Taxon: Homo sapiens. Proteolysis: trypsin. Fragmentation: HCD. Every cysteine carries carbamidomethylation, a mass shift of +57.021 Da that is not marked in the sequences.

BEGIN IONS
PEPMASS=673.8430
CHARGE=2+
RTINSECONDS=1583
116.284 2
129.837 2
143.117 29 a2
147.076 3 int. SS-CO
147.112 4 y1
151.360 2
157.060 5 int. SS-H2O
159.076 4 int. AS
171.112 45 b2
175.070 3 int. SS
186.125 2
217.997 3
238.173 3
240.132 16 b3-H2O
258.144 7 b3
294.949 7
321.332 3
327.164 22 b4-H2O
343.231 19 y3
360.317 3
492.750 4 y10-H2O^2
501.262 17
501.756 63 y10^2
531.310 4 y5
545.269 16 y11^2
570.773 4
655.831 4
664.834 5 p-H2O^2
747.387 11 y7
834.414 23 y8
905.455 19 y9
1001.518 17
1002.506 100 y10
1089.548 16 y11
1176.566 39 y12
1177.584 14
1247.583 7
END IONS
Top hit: VASSPASSQ[Deamidated]STPVK
P(correct): 99%
Other contenders: none found
PTMs: deamidation on Q9; Monoisotopic mass: 1345.6725 Da; Error: -0.8 ppm; Source protein: MORC family CW-type zinc finger protein 1 (MORC1, Q86VD1); Protein's organism: Homo sapiens; Observed mass: 1345.671 Da; Order not shown by the fragments: V1-A2, S8-Q9, S10-T11, P12-V13